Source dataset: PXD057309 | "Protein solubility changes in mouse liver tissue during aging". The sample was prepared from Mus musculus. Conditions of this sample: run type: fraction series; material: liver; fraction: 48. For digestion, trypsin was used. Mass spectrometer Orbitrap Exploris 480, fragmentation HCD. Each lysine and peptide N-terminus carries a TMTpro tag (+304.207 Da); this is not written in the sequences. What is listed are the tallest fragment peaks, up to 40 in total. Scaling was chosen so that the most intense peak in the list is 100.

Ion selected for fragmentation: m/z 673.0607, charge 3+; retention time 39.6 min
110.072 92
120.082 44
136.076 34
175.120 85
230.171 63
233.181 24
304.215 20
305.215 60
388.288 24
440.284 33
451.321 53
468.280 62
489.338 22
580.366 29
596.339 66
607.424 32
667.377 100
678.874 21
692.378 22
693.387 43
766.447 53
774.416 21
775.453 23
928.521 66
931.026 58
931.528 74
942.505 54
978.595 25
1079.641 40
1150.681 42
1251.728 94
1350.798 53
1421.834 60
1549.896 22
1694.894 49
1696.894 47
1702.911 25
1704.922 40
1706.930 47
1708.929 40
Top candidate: YQAVTATLEEKR, probability 0.99
Formula: C77[13C]14H151N19[15N]4O27 | Monoisotopic mass: 2016.1501 Da | Residues the ladder does not order: L8-E10
Interpreted peaks:
175.120,y1 +R
607.424,y2 +K
304.215,y2^2
978.595,y5 +LEE
1079.641,y6 +T
1150.681,y7 +A
1251.728,y8 +T
1350.798,y9 +V
1421.834,y10 +A
1549.896,y11 +Q
775.453,y11^2
468.280,b1 +Y
596.339,b2 +Q
667.377,b3 +A
766.447,b4 +V
440.284,a1
136.076,Imm-Y
305.215,whole tag